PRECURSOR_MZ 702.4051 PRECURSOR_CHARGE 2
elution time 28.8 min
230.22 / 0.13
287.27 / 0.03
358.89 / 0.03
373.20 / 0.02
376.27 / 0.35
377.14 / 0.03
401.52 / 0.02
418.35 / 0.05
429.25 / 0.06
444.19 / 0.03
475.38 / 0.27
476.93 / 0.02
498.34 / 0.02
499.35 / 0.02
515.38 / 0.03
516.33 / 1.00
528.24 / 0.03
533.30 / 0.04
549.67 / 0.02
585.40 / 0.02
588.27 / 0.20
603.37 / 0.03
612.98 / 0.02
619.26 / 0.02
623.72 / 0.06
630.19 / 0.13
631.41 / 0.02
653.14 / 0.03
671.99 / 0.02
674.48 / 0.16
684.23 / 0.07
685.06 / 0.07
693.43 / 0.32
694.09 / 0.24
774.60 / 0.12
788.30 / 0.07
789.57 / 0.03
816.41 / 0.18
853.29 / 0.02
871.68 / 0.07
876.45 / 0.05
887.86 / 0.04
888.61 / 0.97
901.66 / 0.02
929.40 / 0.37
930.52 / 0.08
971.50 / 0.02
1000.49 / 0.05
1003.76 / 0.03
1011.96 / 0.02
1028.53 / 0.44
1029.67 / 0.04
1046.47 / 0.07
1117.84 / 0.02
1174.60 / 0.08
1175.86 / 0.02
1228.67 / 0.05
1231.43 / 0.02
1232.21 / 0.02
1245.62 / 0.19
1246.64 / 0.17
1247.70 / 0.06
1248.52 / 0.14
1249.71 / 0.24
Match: [+229.1629]-GNDNWLVK[+229.1629]
Estimated confidence: 99%
Close rivals: none found
PTMs: a TMT 6/10/11-plex tag on the N-terminus and a TMT 6/10/11-plex tag on K8 | Elemental formula: C58[13C]8H104N14[15N]2O17 | Error: -1.3 ppm | Intensity explained: 64% | Protein match: Phosphatidylinositol 4-kinase type 2-beta (Pi4k2b, Q8CBQ5) | Location: 294-301 | Observed mass: 1402.796 Da | Order not fixed by the main ion series: none
Annotation:
376.27 y1
475.38 y2
588.27 y3
774.60 y4
888.61 y5
1003.76 y6
287.27 b1
516.33 b3
630.19 b4
816.41 b5
929.40 b6
1028.53 b7
871.68 y5-NH3
498.34 b3-H2O
499.35 b3-NH3
373.20 a2
693.43 prec-H2O++
377.14 y1 iso1
930.52 b6 iso1
1029.67 b7 iso1

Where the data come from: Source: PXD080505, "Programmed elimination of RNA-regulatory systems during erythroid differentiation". The study's record names Homo sapiens and Mus musculus. Digestion was done with trypsin. Fragmentation method: CID. Fragment tolerance: 0.5 m/z.